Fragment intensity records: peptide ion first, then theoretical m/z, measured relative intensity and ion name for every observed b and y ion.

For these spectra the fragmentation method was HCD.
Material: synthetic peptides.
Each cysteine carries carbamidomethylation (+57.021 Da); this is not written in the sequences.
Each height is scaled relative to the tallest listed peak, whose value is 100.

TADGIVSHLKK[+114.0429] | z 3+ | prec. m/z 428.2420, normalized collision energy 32
726.426|100 y_5
825.494|72 y_6
173.092|59 b_2
389.251|56 y_2
261.156|45 y_1
639.394|40 y_4
502.335|39 y_3
555.817|35 y_9++
413.251|34 y_6++
498.303|27 y_8++
469.793|23 y_7++
363.716|21 y_5++
591.336|14 y_10++
320.200|11 y_4++
288.119|8 b_3
938.578|5 y_7
345.140|3 b_4
995.600|3 y_8

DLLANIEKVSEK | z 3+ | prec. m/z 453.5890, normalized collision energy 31
509.282|100 y_9++
565.824|86 y_10++
719.393|79 y_6
473.764|56 y_8++
229.118|50 b_2
946.520|44 y_8
832.477|42 y_7
363.187|33 y_3
590.351|31 y_5
462.256|28 y_4
147.113|23 y_1
1017.557|17 y_9
416.742|14 y_7++
276.155|5 y_2
342.202|4 b_3

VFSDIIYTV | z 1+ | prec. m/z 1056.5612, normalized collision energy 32
449.203|100 b_4
562.287|77 b_5
247.144|43 b_2
675.371|14 b_6
334.176|13 b_3
219.134|8 y_2
382.197|6 y_3

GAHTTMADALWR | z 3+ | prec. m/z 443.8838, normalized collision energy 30
361.198|100 y_2
660.346|75 y_5
474.282|74 y_3
545.319|68 y_4
731.383|34 y_6
175.119|29 y_1
785.325|23 b_8
599.261|20 b_6
468.220|18 b_5
266.125|13 b_3
670.298|12 b_7
856.362|12 b_9
367.172|9 b_4
237.645|5 y_3++
129.066|3 b_2
393.166|3 b_8++
273.163|2 y_4++
335.652|2 b_7++

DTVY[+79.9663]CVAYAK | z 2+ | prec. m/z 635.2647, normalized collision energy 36
954.379|100 y_7
381.213|76 y_3
452.250|75 y_4
218.150|59 y_2
217.082|49 b_2
147.113|46 y_1
711.349|46 y_6
551.319|24 y_5
1053.448|20 y_8
527.227|13 y_8++
559.180|5 b_4
316.150|4 b_3
719.211|2 b_5

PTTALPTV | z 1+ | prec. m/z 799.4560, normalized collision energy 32
316.187|100 y_3
371.193|62 b_4
484.277|58 b_5
199.108|40 b_2
219.134|13 y_2
300.155|13 b_3
682.377|4 b_7
581.329|3 b_6

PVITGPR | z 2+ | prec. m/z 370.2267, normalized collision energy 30
543.325|100 y_5
642.393|41 y_6
430.241|38 y_4
197.128|34 b_2
329.193|9 y_3
175.119|7 y_1
272.172|3 y_2
310.213|3 b_3

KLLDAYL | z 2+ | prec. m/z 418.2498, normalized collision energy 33
132.102|100 y_1
541.334|62 b_5
704.398|26 b_6
355.270|23 b_3
470.297|22 b_4
295.165|14 y_2
242.186|6 b_2

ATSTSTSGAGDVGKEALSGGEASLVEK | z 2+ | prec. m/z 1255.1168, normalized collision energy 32
976.495|100 y_10
1474.775|95 y_15
375.224|85 y_3
1573.843|68 y_16
276.155|66 y_2
575.340|65 y_5
889.463|63 y_9
1160.616|60 y_12
646.377|57 y_6
1289.658|56 y_13
488.308|45 y_4
1745.892|45 y_18
1089.579|43 y_11
1169.074|41 y_25++
936.391|39 b_11
1075.035|35 y_23++
1533.739|35 b_17
1031.519|34 y_22++
937.479|32 y_20++
980.995|32 y_21++
1349.618|32 b_15
832.441|29 y_8
1125.558|29 y_24++
1873.950|26 y_20
147.113|25 y_1
764.342|24 b_9
1420.655|23 b_16
1011.467|19 b_23++
1960.982|19 y_21
1035.459|18 b_12
932.432|17 b_21++
173.092|16 b_2
967.951|15 b_22++
1417.753|15 y_14
1688.870|15 y_17
361.172|14 b_4
1219.598|14 y_26++
1620.771|13 b_18
775.420|12 y_7
1816.929|12 y_19
1863.857|10 b_21
448.204|9 b_5
873.449|9 y_18++
908.968|9 y_19++
693.305|8 b_8
1220.575|8 b_14
1934.894|8 b_22
549.251|7 b_6
787.425|7 y_16++
821.364|7 b_10
1182.064|7 b_26++
260.124|6 b_3
1117.543|6 b_25++
636.284|5 b_7
810.889|5 b_18++
1068.009|5 b_24++
1092.480|5 b_13
1677.793|5 b_19
1734.814|4 b_20
710.831|3 b_16++
844.939|3 y_17++

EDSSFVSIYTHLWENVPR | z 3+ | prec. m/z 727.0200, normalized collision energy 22
757.891|100 y_12++
807.425|64 y_13++
880.960|25 y_14++
967.992|25 y_16++
657.833|22 y_10++
1025.505|17 y_17++
714.375|13 y_11++
924.476|12 y_15++
245.077|5 b_2
576.301|4 y_9++
525.778|3 y_8++
614.326|3 y_5
800.405|3 y_6
272.172|2 y_2
332.109|2 b_3
485.283|2 y_4
566.209|2 b_5
665.278|2 b_6
419.141|1 b_4
913.489|1 y_7

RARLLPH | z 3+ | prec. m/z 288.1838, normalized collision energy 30
192.627|100 b_3++
156.077|94 y_1
305.711|52 b_5++
249.169|48 b_4++
253.130|23 y_2
354.237|20 b_6++
228.146|13 b_2
353.722|8 y_6++
384.247|7 b_3
497.331|3 b_4
366.214|2 y_3
610.415|2 b_5

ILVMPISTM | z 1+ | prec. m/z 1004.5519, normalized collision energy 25
548.275|100 y_5
679.315|28 y_6
326.244|23 b_3
667.421|10 b_6
457.284|8 b_4
554.337|7 b_5
227.175|6 b_2
754.453|5 b_7
855.501|5 b_8
338.138|4 y_3
778.384|3 y_7

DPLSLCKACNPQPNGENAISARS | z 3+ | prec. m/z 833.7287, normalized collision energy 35
1115.544|100 y_11
213.087|32 b_2
326.171|20 b_3
558.276|19 y_11++
420.220|16 y_4
718.384|15 y_7
904.448|15 y_9
413.203|12 b_4
1018.491|11 y_10
1159.523|11 b_10
533.304|9 y_5
604.341|8 y_6
1045.480|8 b_9
686.318|6 b_6
1340.655|6 y_13
333.188|5 y_3
885.450|4 b_8
1087.507|4 y_20++
580.265|3 b_10++
670.831|3 y_13++
814.413|3 b_7
847.427|3 y_8
262.151|2 y_2
523.244|2 b_9++
526.287|2 b_5
907.434|2 y_17++
106.050|1 y_1